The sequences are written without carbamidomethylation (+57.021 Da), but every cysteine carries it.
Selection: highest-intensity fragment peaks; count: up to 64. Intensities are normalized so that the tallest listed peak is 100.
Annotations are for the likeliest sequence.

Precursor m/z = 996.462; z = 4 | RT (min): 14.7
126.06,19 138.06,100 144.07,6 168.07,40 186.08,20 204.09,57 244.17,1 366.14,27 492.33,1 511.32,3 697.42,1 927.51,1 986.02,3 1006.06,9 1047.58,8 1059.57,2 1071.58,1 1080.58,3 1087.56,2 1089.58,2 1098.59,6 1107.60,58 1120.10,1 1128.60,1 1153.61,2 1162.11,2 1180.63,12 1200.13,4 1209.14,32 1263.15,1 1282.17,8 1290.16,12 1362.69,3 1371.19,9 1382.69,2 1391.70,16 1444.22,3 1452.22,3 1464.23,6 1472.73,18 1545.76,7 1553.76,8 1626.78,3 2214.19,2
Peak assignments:
* 244.17 = y2 +PK
* 511.32 = y5 +GPL
* 697.42 = y7 +SV
* 927.51 = y9 +TE
* 492.33 = b4
* 138.06 = ox HexNAc fragment
* 144.07 = ox HexNAc fragment
* 168.07 = ox HexNAc-2H2O
* 186.08 = ox HexNAc-H2O
* 204.09 = ox HexNAc
* 366.14 = ox HexHexNAc
* 1006.06 = Y0 2+
* 1107.60 = Y1 2+
* 1180.63 = Y1+Fuc 2+
* 1209.14 = Y2 2+
* 1282.17 = Y2+Fuc 2+
* 1290.16 = Y3 2+
* 1371.19 = Y4 2+
* 1452.22 = Y5 2+
* 2214.19 = Y1
Candidate: KLHINHNN[Glycan:HexNAc5Hex5Fuc1]LTESVGPLPK
Confidence: good
Modifications: an N-glycan of composition HexNAc5Hex5Fuc1 on N8; Elemental formula: C165H272N32O80; Monoisotopic mass: 3981.8200 Da; Share of listed intensity explained: 76%; Backbone bonds with an ion: 5 of 17; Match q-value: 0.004

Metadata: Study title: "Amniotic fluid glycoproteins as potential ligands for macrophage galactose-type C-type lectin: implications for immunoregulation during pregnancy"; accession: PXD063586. Sample from Homo sapiens. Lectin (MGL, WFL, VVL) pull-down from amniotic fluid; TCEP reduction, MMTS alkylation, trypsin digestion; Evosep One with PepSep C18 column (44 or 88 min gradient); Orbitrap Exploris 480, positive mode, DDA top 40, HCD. Proteolytic enzyme: trypsin. Run on Orbitrap Exploris 480.